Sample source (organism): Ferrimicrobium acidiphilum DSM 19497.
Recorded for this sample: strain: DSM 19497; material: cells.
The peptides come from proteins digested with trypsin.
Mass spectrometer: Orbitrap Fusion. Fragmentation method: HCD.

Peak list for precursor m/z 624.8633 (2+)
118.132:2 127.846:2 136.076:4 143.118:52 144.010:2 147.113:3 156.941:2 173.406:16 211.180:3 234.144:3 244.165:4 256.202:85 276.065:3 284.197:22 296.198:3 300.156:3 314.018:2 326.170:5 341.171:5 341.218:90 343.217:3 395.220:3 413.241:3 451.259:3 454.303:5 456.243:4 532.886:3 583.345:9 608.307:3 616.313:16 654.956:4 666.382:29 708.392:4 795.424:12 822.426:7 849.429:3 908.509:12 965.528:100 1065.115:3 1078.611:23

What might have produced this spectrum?
[+57.0215]-LLGLEPIDPPK
How sure: 85%
Other contenders: none

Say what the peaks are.
143.118 = a1; 147.113 = y1; 244.165 = y2; 256.202 = a2; 284.197 = b2; 300.156 = internal GLE; 326.170 = internal PID; 341.218 = b3; 413.241 = internal LGLE; 454.303 = b4; 456.243 = y4; 583.345 = b5; 666.382 = y6; 795.424 = y7; 908.509 = b8; 965.528 = y9; 1078.611 = y10

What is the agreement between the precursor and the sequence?
The calculated m/z equals 624.8635; accordingly, the error equals -0.4 ppm.

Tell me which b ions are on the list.
b2, b3, b4, b5 and b8.

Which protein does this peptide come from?
Cytochrome c oxidase subunit 1 (ctaD2, A0A0D8FS82), residues 96 to 106.